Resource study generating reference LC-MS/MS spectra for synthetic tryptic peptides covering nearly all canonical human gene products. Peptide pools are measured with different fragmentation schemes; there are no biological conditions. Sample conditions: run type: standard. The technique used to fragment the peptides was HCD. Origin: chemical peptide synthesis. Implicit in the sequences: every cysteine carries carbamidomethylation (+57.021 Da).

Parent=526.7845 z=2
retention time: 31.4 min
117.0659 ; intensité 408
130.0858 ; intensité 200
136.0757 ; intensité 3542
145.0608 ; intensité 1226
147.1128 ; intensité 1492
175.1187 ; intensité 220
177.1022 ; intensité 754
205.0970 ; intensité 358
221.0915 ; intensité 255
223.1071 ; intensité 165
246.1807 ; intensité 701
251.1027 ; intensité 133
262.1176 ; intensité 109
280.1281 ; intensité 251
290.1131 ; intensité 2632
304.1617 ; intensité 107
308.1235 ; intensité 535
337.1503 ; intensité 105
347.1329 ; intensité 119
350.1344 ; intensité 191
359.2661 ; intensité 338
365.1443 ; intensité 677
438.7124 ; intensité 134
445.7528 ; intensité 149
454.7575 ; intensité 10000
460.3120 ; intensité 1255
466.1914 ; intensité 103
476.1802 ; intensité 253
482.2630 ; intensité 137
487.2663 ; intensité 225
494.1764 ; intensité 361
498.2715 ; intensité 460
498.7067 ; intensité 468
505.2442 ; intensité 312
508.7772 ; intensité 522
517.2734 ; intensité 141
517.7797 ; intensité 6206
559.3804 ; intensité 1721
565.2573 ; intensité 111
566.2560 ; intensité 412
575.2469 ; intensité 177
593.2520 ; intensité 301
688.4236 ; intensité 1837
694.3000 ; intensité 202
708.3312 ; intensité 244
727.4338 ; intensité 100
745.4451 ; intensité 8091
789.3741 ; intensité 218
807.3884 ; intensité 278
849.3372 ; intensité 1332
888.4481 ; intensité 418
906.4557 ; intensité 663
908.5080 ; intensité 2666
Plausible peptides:
#1 GSYGEVTLVK, probability 0.99
Mods: none; Formula: C47H77N11O16; Calculated monoisotopic mass: 1051.5550 Da; Precursor error: -0.5 ppm; Explained intensity: 89%; Backbone bonds with an ion: 9 of 9
Peaks accounted for:
117.0659 a2
130.0858 y1-NH3
136.0757 imm Y
145.0608 b2
147.1128 y1
221.0915 int. YG
223.1071 int. SY-CO
246.1807 y2
251.1027 int. SY
280.1281 a3
290.1131 b3-H2O
308.1235 b3
337.1503 a4
347.1329 b4-H2O
350.1344 int. YGE
359.2661 y3
365.1443 b4
445.7528 y8-H2O 2+
454.7575 y8 2+
460.3120 y4
476.1802 b5-H2O
498.2715 y9 2+
517.7797 p-H2O 2+
559.3804 y5
565.2573 a6
575.2469 b6-H2O
593.2520 b6
688.4236 y6
694.3000 b7
727.4338 y7-H2O
745.4451 y7
789.3741 b8-H2O
807.3884 b8
888.4481 b9-H2O
906.4557 b9
908.5080 y8